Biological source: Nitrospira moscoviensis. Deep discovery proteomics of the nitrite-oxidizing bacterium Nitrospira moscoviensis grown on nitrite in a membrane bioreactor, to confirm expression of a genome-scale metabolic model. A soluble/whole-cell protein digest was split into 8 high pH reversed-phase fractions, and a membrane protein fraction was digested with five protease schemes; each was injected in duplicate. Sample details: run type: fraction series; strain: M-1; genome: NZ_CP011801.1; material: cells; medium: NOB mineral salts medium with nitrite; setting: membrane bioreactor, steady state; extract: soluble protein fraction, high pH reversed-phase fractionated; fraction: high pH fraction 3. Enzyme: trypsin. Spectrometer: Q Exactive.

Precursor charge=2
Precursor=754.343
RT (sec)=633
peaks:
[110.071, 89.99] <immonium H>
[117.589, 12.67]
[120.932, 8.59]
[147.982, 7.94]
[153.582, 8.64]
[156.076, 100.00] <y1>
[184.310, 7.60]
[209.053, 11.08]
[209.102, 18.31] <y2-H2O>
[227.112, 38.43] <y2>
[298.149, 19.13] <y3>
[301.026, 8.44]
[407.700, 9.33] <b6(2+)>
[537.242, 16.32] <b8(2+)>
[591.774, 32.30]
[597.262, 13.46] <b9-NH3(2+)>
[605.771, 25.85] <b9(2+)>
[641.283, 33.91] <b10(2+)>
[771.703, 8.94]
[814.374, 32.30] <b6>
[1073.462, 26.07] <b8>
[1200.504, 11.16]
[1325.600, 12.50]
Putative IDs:
#1 LYREHDMQHAAH (prob. 0.90)
Theoretical neutral mass: 1506.6786 Da | Source protein: DUF465 domain-containing protein (NITMOv2_1470, A0A0K2GBD3) | Location: 69-80 | Species: Nitrospira moscoviensis